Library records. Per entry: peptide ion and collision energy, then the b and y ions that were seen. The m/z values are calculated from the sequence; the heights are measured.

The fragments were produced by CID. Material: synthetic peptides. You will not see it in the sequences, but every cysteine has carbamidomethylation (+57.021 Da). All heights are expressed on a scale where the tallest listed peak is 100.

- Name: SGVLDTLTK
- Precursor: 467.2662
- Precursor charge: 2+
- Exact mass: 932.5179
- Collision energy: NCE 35
mz;Rel. Int.;Annotation
145.061;2;b2+
147.113;1;y1+
244.129;37;b3+
248.160;5;y2+
289.163;1;y5++
345.705;1;y6++
357.213;12;b4+
361.245;2;y3+
395.239;26;y7++
423.750;1;y8++
462.292;2;y4+
472.240;1;b5+
573.288;1;b6+
577.319;43;y5+
686.372;3;b7+
690.403;100;y6+
787.420;4;b8+
789.472;11;y7+
846.493;2;y8+

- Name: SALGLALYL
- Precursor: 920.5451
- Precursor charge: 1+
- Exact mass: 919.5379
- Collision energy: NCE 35
mz;Rel. Int.;Annotation
272.160;1;b3+
295.165;1;y2+
329.182;1;b4+
408.249;1;y3+
442.266;3;b5+
479.286;1;y4+
513.303;17;b6+
592.370;1;y5+
626.387;41;b7+
649.392;3;y6+
762.476;7;y7+
789.451;100;b8+
833.513;1;y8+

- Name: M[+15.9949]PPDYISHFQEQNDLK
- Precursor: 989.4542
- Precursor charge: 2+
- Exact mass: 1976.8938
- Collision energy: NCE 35
mz;Rel. Int.;Annotation
342.148;1;b3+
375.224;1;y3+
457.175;2;b4+
489.267;3;y4+
511.251;1;y8++
552.745;1;b9++
579.781;1;y9++
617.325;3;y5+
620.238;2;b5+
623.297;1;y10++
679.839;1;y11++
681.295;1;b11++
733.323;5;b6+
745.324;1;b12++
746.368;5;y6+
761.370;3;y12++
802.346;2;b13++
818.884;1;y13++
820.355;2;b7+
859.859;9;b14++
867.410;36;y14++
874.427;5;y7+
915.936;14;y15++
916.401;14;b15++
957.413;100;b8+
1021.495;6;y8+
1104.482;3;b9+
1158.554;6;y9+
1232.541;3;b10+
1245.586;19;y10+
1358.670;5;y11+
1361.583;3;b11+
1489.642;2;b12+
1521.733;5;y12+
1603.685;1;b13+
1636.760;2;y13+
1718.712;6;b14+
1733.813;5;y14+
1830.866;1;y15+
1831.796;1;b15+

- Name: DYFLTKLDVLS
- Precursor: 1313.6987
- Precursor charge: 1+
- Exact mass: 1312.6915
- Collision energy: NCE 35
mz;Rel. Int.;Annotation
426.166;5;b3+
539.250;6;b4+
640.298;12;b5+
674.408;5;y6+
768.393;5;b6+
775.456;6;y7+
881.477;36;b7+
888.540;3;y8+
996.504;39;b8+
1035.609;3;y9+
1095.572;70;b9+
1198.672;13;y10+
1208.656;100;b10+

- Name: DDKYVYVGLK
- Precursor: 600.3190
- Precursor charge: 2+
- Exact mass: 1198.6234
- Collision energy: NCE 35
mz;Rel. Int.;Annotation
231.061;1;b2+
260.197;1;y2+
290.179;1;y5++
311.148;1;b5++
317.218;9;y3+
339.713;1;y6++
359.156;6;b3+
416.287;7;y4+
442.213;1;b7++
470.724;1;b8++
485.292;67;y8++
522.219;21;b4+
527.266;1;b9++
542.805;74;y9++
579.350;29;y5+
621.288;9;b5+
678.419;61;y6+
784.351;3;b6+
841.482;100;y7+
883.420;7;b7+
940.441;3;b8+
969.577;3;y8+
1053.525;7;b9+
1084.604;1;y9+

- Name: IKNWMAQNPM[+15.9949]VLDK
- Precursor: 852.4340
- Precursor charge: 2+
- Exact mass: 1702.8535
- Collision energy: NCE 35
mz;Rel. Int.;Annotation
242.186;1;b2+
262.140;10;y2+
356.229;14;b3+
375.224;27;y3+
474.292;20;y4+
493.747;3;b8++
542.274;15;b9++
542.309;15;b4+
615.792;3;b10++
621.328;8;y5+
665.326;8;b11++
673.349;36;b5+
674.823;19;y11++
718.380;82;y6+
721.868;15;b12++
731.844;13;y12++
744.386;33;b6+
779.381;38;b13++
795.892;47;y13++
832.423;52;y7+
872.445;24;b7+
960.482;36;y8+
986.488;45;b8+
1031.519;100;y9+
1083.540;3;b9+
1162.559;60;y10+
1230.576;14;b10+
1329.644;25;b11+
1348.639;46;y11+
1442.728;25;b12+
1462.682;68;y12+
1557.755;23;b13+

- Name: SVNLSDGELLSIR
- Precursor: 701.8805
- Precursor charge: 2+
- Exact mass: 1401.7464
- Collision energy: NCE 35
mz;Rel. Int.;Annotation
288.203;11;y2+
301.151;17;b3+
375.235;82;y3+
394.237;1;y7++
414.235;23;b4+
488.319;32;y4+
495.267;1;y9++
501.267;12;b5+
551.809;1;y10++
601.403;35;y5+
608.830;70;y11++
616.294;15;b6+
658.364;1;y12++
673.315;3;b7+
730.446;7;y6+
787.467;35;y7+
802.358;10;b8+
902.494;48;y8+
915.442;15;b9+
989.526;100;y9+
1028.526;48;b10+
1102.610;17;y10+
1115.558;11;b11+
1216.653;17;y11+
1228.642;8;b12+

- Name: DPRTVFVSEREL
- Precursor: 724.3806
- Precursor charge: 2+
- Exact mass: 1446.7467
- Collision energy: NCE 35
mz;Rel. Int.;Annotation
213.087;1;b2+
261.145;1;y2+
369.188;1;b3+
408.224;1;b7++
417.246;1;y3+
440.232;1;y7++
451.740;1;b8++
470.236;1;b4+
516.261;1;b9++
540.290;1;y9++
546.288;1;y4+
569.304;1;b5+
594.312;1;b10++
618.341;1;y10++
633.320;1;y5+
658.833;4;b11++
666.867;100;y11++
732.389;1;y6+
815.441;1;b7+
879.457;1;y7+
902.473;1;b8+
978.525;1;y8+
1031.516;1;b9+
1079.573;1;y9+
1187.617;1;b10+
1316.659;1;b11+

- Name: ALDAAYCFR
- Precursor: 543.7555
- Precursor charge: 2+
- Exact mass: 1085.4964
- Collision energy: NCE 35
mz;Rel. Int.;Annotation
175.119;2;y1+
185.128;9;b2+
300.155;20;b3+
322.187;9;y2+
323.144;1;y4++
358.663;1;y5++
371.193;18;b4+
394.181;1;y6++
442.230;53;b5+
451.695;12;y7++
482.218;30;y3+
508.237;3;y8++
605.293;19;b6+
645.281;100;y4+
716.318;46;y5+
765.324;8;b7+
787.356;21;y6+
902.383;60;y7+
912.392;5;b8+
1015.467;1;y8+

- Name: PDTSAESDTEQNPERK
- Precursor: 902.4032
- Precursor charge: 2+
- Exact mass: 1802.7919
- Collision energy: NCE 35
mz;Rel. Int.;Annotation
303.214;10;y2+
314.135;7;b3+
401.167;6;b4+
432.257;1;y3+
472.204;3;b5+
501.254;1;y8++
529.309;27;y4+
601.246;11;b6+
602.284;4;y10++
643.352;20;y5+
666.805;3;y11++
688.278;4;b7+
702.323;5;y12++
745.840;11;y13++
771.411;21;y6+
796.363;100;y14++
803.305;32;b8+
829.350;19;b15++
853.877;11;y15++
904.353;1;b9+
1001.501;56;y8+
1033.396;6;b10+
1116.528;20;y9+
1161.454;8;b11+
1203.560;44;y10+
1275.497;17;b12+
1332.603;19;y11+
1372.550;1;b13+
1403.640;11;y12+
1490.672;3;y13+
1501.593;7;b14+
1591.719;3;y14+
1657.694;1;b15+
1706.746;1;y15+

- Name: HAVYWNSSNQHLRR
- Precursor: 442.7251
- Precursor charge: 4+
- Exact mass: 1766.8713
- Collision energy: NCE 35
mz;Rel. Int.;Annotation
166.114;1;y2++
175.119;2;y1+
194.459;1;y4+++
209.103;6;b2+
222.656;3;y3++
236.121;1;b4++
237.145;1;y5+++
275.160;1;y6+++
291.185;3;y4++
304.170;3;y7+++
308.172;16;b3+
329.161;95;b5++
331.220;1;y2+
333.181;14;y8+++
355.214;9;y5++
386.182;15;b6++
412.236;22;y6++
429.698;37;b7++
442.199;1;b11+++
444.304;1;y3+
455.752;48;y7++
471.235;78;b4+
473.214;6;b8++
487.576;1;y11+++
499.268;84;y8++
520.599;2;y12+++
530.236;2;b9++
544.278;2;y13+++
556.289;100;y9++
594.265;1;b10++
649.329;3;y10++
657.314;17;b5+
662.794;1;b11++
709.422;1;y5+
719.337;1;b12++
771.357;10;b6+
797.387;1;b13++
823.465;1;y6+
858.389;1;b7+
910.497;1;y7+

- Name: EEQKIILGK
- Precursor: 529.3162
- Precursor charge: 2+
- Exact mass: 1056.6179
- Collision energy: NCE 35
mz;Rel. Int.;Annotation
204.134;67;y2+
258.127;3;b4++
259.092;11;b2+
317.218;84;y3+
336.244;3;y6++
371.211;1;b6++
387.151;7;b3+
400.274;77;y7++
430.302;100;y4+
456.263;58;b8++
464.795;30;y8++
515.246;4;b4+
543.386;69;y5+
628.330;20;b5+
671.481;53;y6+
741.414;25;b6+
799.540;65;y7+
854.498;30;b7+
911.520;25;b8+
928.583;1;y8+